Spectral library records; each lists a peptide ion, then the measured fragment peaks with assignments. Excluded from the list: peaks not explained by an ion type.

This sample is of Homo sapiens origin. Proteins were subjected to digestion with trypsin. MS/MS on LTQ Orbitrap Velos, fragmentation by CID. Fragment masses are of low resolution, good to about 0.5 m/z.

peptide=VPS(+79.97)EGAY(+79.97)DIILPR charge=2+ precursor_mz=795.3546
272.2=326 <y2>
385.2=584 <y3>
395.3=105 <b4-H3PO4>
498.4=268 <y4>
499.4=69 <y4 M+1>
523.3=74 <b6-H3PO4>
549.4=78 <y9^2+>
611.6=386 <y5>
612.5=103 <y5 M+1>
648.6=347 <y11-H3PO4^2+>
726.6=190 <y6>
746.3=999 <prec-H3PO4^2+>
969.4=213 <y7>
979.4=89 <b8>
994.5=67 <b9-H3PO4>
1040.6=241 <y8>
1097.6=353 <y9>
1098.5=116 <y9 M+1>
1107.6=112 <b10-H3PO4>
1205.5=107 <b10>
1220.7=107 <b11-H3PO4>
1221.6=62 <b11-H3PO4 M+1>
1295.8=115 <y11-H3PO4>
1296.7=89 <y11-H3PO4 M+1>
Chance of being right: 99%

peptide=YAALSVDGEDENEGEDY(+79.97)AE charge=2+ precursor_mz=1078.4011
577.3=583 <y4>
720.5=433 <b7>
763.3=694 <y6>
888.4=303 <b9-H2O>
906.4=709 <b9>
907.4=270 <b9 M+1>
1006.2=999 <y8>
1007.3=611 <y8 M+1>
1021.6=359 <b10>
1150.5=843 <b11>
1151.7=364 <b11 M+1>
1246.5=305 <b12-H2O>
1250.4=993 <y10>
1251.3=531 <y10 M+1>
1264.6=527 <b12>
1375.7=270 <b13-H2O>
1376.5=328 <b13-NH3>
1393.6=725 <b13>
1394.6=508 <b13 M+1>
1436.5=536 <y12>
1551.4=634 <y13>
1552.5=558 <y13 M+1>
1561.6=319 <b15-H2O>
1579.6=670 <b15>
1580.6=666 <b15 M+1>
1694.8=333 <b16>
1937.8=890 <b17>
1938.8=534 <b17 M+1>
Chance of being right: 99%

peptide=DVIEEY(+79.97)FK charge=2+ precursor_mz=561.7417
187.1=361 <a2>
215.0=370 <b2>
294.3=40 <y2>
328.2=225 <b3>
454.9=999 <y6^2+>
457.3=83 <b4>
504.3=76 <y7^2+>
520.2=55 <y3-NH3>
537.3=161 <y3>
538.3=75 <y3 M+1>
586.3=40 <b5>
666.3=404 <y4>
667.3=201 <y4 M+1>
795.3=679 <y5>
796.3=248 <y5 M+1>
908.4=825 <y6>
909.4=402 <y6 M+1>
Chance of being right: 99%

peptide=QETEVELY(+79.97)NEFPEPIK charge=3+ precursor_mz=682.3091
292.2=77 <y5^2+>
357.3=151 <y3>
470.3=105 <b4-H2O>
536.7=87 <b8^2+>
569.5=120 <b5-H2O>
583.5=999 <y5>
584.5=223 <y5 M+1>
587.5=130 <b5>
608.9=104 <y9^2+>
649.6=238 <b10-H2O^2+>
699.5=89 <b6-NH3>
716.5=304 <b6>
717.5=91 <b6 M+1>
730.6=466 <y6>
811.5=109 <b7-H2O>
829.5=243 <b7>
830.5=92 <b7 M+1>
859.7=93 <y7>
1055.6=81 <b8-NH3>
1072.5=89 <b8>
1186.5=75 <b9>
1315.6=176 <b10>
1462.8=94 <b11>
Chance of being right: 99%